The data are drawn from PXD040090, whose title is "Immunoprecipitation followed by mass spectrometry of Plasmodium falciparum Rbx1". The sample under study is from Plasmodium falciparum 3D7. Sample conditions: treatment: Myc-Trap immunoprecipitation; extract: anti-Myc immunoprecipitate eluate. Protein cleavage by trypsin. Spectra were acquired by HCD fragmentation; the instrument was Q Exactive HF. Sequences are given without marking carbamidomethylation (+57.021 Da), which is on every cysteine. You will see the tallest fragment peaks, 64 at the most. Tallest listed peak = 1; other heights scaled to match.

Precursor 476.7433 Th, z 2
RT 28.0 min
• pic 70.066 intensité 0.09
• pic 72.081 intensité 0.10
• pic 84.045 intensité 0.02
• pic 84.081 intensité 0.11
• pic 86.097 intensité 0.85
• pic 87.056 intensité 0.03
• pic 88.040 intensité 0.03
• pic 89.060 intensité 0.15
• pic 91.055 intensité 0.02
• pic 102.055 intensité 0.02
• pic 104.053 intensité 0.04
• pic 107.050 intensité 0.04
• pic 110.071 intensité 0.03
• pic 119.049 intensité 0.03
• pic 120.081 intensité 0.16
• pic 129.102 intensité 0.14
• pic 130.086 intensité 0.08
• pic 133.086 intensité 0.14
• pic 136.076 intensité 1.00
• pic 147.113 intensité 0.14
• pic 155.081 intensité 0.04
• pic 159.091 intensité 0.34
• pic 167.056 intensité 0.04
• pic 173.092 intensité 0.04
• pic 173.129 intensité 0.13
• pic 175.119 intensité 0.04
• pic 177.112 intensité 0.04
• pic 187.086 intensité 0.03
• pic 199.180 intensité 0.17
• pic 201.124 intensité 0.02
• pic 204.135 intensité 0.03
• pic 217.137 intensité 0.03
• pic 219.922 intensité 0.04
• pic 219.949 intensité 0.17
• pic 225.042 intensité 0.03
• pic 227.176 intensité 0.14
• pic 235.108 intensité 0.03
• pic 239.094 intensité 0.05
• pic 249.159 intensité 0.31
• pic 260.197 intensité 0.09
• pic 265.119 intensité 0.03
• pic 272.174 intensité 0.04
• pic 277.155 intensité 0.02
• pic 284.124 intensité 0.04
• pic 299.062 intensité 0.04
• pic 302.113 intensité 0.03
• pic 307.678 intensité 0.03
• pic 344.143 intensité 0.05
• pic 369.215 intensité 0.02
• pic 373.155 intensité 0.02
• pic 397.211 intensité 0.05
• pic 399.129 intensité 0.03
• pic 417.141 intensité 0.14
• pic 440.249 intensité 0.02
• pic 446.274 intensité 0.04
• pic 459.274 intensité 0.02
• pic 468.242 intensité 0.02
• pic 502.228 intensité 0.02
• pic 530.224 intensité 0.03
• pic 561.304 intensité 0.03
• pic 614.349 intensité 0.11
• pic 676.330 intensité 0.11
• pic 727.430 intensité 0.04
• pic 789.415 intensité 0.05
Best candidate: YIDDWIK
Confidence: 99%
Calculated monoisotopic mass: 951.4702 Da
Precursor mass error: +2.0 ppm
From protein: Eukaryotic translation initiation factor 3 subunit M (PF3D7_0418200, Q8I1Q5)
Protein positions: 192-198
Measured neutral mass: 951.472 Da
Annotated peaks: immonium K-NH3 = 84.081, immonium L/I = 86.097, immonium D = 88.040, y1-H2O = 129.102, y1-NH3 = 130.086, immonium Y = 136.076, y1 = 147.113, immonium W = 159.091, a2 = 249.159, y2 = 260.197, b2 = 277.155, int. DW = 302.113, int. IDD = 344.143, int. DDW = 417.141, y3 = 446.274, int. IDDW = 530.224, y4 = 561.304, y5 = 676.330, y6 = 789.415